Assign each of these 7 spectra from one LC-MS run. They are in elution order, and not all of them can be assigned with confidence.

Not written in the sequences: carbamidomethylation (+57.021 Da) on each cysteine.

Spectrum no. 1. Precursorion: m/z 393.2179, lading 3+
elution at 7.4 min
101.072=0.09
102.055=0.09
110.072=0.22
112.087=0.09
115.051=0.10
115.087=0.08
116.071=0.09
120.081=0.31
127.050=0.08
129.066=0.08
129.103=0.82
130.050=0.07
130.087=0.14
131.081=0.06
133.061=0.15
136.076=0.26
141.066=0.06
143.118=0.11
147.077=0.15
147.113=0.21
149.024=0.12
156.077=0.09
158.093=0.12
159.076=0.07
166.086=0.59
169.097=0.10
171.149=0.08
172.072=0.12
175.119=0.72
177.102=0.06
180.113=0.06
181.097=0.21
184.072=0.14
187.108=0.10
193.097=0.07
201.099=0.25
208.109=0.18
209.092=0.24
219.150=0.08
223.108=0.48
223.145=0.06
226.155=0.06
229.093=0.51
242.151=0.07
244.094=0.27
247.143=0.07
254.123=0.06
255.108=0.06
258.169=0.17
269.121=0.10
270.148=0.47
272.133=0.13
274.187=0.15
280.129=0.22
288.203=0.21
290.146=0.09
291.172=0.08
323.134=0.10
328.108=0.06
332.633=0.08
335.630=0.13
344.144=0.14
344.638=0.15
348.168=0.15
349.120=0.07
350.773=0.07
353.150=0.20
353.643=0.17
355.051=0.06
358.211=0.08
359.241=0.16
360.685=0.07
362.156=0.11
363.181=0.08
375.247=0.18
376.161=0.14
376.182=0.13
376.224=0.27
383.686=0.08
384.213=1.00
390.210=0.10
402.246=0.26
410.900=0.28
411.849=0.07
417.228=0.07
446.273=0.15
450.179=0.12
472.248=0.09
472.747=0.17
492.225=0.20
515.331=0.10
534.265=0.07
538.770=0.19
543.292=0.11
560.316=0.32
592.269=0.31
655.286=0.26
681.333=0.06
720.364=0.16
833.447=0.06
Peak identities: none made
Top hit: no peptide assigned

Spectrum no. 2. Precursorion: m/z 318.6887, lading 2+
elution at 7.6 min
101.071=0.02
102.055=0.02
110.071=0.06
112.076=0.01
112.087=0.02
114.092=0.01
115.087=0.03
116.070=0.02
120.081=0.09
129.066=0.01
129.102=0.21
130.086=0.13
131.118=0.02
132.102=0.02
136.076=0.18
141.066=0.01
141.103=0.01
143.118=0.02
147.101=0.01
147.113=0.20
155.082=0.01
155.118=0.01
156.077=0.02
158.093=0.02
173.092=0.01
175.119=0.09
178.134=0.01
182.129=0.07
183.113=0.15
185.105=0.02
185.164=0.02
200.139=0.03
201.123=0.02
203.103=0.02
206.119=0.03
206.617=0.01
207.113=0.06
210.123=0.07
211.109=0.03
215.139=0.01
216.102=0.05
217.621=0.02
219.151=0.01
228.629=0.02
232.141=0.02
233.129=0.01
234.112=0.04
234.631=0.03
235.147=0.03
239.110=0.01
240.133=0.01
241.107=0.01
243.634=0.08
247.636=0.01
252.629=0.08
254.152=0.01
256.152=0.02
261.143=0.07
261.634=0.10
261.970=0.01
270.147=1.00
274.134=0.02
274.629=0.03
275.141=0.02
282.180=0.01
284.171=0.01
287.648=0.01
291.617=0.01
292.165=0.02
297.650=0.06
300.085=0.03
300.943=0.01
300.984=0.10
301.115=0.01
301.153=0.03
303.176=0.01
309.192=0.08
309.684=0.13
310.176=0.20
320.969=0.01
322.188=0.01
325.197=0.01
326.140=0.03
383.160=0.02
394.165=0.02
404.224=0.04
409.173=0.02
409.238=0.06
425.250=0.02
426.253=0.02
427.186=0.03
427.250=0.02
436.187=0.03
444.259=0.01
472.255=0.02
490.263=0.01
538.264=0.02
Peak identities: none made
Top hit: no confident match

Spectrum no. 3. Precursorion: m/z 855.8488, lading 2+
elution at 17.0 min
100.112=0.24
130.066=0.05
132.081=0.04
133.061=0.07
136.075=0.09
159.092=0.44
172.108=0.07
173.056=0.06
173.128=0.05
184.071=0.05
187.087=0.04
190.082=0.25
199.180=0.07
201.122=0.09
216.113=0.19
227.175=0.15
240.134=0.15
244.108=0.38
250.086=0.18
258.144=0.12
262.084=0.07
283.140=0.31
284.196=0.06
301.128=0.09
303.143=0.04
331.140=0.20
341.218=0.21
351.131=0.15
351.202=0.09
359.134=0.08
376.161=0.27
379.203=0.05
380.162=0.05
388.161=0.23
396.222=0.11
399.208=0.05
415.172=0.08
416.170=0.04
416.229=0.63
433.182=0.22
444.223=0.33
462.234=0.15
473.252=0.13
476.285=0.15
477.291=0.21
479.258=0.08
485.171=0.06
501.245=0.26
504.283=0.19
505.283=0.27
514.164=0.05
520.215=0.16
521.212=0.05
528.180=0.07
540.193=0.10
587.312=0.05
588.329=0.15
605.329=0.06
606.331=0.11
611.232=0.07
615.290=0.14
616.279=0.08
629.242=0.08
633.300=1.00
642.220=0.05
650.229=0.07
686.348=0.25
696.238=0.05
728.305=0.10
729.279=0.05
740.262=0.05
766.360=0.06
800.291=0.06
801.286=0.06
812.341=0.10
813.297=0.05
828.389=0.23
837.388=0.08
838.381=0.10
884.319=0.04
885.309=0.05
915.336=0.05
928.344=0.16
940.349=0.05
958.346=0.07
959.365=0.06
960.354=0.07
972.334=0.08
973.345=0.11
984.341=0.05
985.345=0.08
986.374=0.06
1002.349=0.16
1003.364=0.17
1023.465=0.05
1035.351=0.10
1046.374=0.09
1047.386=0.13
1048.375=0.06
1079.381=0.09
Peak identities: none made
Top hit: no peptide assigned

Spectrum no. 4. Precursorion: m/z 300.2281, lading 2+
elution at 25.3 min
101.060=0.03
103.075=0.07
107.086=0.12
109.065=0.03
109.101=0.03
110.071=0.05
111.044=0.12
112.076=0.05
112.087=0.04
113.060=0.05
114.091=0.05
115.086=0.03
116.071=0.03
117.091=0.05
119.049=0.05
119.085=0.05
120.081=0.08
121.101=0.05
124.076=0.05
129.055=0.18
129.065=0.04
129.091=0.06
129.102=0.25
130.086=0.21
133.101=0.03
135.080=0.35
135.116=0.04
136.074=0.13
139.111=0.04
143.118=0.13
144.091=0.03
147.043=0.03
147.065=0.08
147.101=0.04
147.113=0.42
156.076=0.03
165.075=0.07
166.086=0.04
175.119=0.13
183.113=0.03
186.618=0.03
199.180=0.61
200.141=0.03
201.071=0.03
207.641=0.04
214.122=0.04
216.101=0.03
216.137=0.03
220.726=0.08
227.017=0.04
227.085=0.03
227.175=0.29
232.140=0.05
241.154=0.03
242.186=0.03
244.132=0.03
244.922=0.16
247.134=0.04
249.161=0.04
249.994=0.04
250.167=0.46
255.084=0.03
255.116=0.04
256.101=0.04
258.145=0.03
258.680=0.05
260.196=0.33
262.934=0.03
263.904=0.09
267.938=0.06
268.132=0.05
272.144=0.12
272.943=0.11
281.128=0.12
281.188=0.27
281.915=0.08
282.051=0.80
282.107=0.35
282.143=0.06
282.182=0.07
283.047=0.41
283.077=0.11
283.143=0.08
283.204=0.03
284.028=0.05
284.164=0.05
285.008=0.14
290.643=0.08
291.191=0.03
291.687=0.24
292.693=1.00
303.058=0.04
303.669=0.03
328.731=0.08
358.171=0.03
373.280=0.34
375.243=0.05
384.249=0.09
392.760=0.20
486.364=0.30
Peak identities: none made
Top hit: unknown

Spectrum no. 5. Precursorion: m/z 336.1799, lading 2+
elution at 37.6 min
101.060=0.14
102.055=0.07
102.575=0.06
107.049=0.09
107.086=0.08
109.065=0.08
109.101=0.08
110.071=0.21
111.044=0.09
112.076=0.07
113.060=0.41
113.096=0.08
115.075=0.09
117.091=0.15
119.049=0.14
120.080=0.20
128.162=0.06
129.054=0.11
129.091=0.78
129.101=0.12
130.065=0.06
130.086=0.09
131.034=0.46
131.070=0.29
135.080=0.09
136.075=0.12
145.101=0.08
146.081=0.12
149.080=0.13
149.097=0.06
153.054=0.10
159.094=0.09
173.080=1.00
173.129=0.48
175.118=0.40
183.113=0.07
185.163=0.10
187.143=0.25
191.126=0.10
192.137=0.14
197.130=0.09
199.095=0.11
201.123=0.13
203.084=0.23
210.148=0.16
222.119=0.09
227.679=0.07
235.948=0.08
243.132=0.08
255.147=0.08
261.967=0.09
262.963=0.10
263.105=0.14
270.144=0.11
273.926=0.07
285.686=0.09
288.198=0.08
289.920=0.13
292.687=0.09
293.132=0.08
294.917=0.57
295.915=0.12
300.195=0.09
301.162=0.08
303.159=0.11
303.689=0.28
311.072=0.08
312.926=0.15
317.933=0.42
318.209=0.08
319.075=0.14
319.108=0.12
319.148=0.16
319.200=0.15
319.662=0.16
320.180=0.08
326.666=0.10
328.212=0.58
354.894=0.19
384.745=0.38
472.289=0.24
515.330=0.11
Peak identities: none made
Top hit: not identified

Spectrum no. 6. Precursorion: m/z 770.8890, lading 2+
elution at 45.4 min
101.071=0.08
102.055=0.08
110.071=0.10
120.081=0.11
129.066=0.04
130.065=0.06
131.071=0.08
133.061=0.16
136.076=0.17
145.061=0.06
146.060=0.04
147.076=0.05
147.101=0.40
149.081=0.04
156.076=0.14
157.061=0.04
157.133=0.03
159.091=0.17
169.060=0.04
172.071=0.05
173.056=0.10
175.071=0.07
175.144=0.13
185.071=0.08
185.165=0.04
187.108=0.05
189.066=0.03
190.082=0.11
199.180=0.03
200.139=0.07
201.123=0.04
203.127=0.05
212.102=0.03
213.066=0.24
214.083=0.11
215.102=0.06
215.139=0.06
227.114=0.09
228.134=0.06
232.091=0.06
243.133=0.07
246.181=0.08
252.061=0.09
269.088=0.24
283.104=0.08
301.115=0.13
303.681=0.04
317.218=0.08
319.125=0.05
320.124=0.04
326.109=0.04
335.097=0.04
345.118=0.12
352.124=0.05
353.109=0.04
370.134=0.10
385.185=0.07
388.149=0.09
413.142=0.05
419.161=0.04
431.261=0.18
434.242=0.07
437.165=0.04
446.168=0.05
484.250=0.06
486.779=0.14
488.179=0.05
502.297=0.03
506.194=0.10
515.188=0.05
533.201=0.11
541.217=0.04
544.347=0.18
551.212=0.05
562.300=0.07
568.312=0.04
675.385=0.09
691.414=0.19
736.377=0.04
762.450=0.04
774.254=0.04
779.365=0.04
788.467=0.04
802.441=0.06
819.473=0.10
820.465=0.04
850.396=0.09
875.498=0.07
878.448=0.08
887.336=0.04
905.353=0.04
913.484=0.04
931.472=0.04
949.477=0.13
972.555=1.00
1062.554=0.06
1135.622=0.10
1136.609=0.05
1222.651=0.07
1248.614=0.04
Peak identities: none made
Top hit: none found

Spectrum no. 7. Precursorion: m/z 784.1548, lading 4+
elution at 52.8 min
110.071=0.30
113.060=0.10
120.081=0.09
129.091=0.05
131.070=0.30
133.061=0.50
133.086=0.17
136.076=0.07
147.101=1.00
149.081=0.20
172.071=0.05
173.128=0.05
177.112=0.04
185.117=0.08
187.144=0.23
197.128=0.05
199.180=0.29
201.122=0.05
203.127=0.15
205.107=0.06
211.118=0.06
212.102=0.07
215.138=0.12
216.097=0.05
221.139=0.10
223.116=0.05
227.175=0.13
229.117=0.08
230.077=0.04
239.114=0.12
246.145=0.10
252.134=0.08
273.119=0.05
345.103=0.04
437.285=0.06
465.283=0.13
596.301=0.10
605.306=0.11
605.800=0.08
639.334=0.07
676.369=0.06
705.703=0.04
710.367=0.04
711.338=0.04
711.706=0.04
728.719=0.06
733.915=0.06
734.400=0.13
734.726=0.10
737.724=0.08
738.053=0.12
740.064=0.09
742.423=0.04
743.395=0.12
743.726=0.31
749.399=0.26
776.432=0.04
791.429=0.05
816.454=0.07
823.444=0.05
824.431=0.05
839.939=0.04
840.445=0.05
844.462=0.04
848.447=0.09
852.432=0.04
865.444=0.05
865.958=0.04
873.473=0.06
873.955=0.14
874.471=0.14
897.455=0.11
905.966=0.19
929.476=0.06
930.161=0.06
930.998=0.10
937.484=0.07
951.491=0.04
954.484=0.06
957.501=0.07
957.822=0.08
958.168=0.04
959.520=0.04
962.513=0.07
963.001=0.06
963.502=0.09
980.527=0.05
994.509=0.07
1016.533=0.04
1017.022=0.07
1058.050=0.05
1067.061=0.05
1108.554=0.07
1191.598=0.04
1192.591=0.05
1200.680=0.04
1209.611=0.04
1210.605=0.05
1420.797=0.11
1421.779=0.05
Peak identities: none made
Top hit: no peptide assigned

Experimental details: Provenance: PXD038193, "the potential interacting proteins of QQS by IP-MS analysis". Biological source: Arabidopsis thaliana. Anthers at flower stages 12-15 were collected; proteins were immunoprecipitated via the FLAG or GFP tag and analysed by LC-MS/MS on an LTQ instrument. Experimental condition: material: anthers; time: flower stage 12-15; genotype: wild type; extract: anti-GFP immunoprecipitation. The proteins underwent trypsin digestion. Data were collected with HCD fragmentation on LTQ.